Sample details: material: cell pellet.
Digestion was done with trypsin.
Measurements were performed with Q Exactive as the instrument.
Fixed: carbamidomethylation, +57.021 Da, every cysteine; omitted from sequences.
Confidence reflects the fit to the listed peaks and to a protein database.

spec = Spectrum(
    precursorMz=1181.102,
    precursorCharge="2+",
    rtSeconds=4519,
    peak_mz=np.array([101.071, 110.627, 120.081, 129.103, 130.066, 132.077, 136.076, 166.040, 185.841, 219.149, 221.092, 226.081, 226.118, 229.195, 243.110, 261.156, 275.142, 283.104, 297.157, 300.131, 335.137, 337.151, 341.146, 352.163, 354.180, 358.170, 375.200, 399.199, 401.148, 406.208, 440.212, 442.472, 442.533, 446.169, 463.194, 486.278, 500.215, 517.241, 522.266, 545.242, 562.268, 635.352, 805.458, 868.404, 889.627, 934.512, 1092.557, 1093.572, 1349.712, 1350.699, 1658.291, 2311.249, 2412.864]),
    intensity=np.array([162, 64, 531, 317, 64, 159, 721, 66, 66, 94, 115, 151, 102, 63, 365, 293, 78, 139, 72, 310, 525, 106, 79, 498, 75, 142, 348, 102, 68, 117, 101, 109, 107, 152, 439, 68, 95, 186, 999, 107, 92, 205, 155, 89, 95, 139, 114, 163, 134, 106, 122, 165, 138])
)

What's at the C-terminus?
K, lysine.

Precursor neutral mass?
2360.189 Da, from (m/z − 1.00728) × 2.

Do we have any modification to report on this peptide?
No, nothing to report.

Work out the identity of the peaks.
261.156	y_2 +NK
375.200	y_3 +N
522.266	y_4 +F
635.352	y_5 +I
805.458	y_7 +GL
934.512	y_8 +E
1092.557	y_10 +GT
1349.712	y_13 +TGV
221.092	b_2 +YG
335.137	b_3 +N
463.194	b_4 +Q
562.268	b_5 +V
129.103	y_1-H2O
358.170	y_3-NH3
446.169	b_4-NH3
545.242	b_5-NH3
243.110	internal-NQ
300.131	internal-GNQ
399.199	internal-GNQV
101.071	Q immonium
120.081	F immonium
136.076	Y immonium

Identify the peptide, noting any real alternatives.
YGNQVFGFVTGVGTEGLIFNNK
ID confidence: 0.99

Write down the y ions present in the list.
y2, y3, y4, y5, y7, y8, y10 and y13.

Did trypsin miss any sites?
No, none.

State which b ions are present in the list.
b2, b3, b4 and b5.

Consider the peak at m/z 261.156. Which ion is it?
The ion at m/z 261.156 is y_2, corresponding to the last 2 residues (NK), charge 1+.